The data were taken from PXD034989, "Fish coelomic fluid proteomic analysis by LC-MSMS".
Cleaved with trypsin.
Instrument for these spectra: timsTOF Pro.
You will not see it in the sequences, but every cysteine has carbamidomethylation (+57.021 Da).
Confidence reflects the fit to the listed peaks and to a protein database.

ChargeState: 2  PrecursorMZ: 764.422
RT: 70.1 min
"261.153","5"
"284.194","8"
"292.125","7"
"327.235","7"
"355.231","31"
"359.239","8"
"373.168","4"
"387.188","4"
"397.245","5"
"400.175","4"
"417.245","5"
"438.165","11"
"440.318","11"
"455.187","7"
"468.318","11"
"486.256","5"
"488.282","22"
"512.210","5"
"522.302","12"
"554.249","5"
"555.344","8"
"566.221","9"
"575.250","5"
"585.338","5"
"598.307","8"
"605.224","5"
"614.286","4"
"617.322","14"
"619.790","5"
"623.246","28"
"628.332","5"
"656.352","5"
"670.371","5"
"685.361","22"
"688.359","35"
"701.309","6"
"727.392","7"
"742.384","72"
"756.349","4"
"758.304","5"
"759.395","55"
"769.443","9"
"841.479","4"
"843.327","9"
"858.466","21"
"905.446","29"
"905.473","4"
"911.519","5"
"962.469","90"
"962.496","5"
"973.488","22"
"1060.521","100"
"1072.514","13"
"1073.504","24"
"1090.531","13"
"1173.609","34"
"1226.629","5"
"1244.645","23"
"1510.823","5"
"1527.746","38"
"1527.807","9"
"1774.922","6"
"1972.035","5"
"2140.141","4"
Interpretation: GIIALSDVAAEAGVNK (0.99)
Modified residues: none; Monoisotopic mass: 1526.8304 Da; Cleavages seen: 11 of 15; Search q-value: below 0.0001; Source protein: Cartilage acidic protein 1a (crtac1a, A0A8C9WXZ5)
Fragment ions: 261.153 is y2, 417.245 is y4, 488.282 is y5, 617.322 is y6, 688.359 is y7, 759.395 is y8, 858.466 is y9, 973.488 is y10, 1060.521 is y11, 1173.609 is y12, 1244.645 is y13, 284.194 is b3, 355.231 is b4, 468.318 is b5, 555.344 is b6, 670.371 is b7, 769.443 is b8, 911.519 is b10, 1226.629 is y13-H2O, 727.392 is y15-NH3(2+), 327.235 is a4, 440.318 is a5, 373.168 is SDVA internal, 387.188 is ALSD internal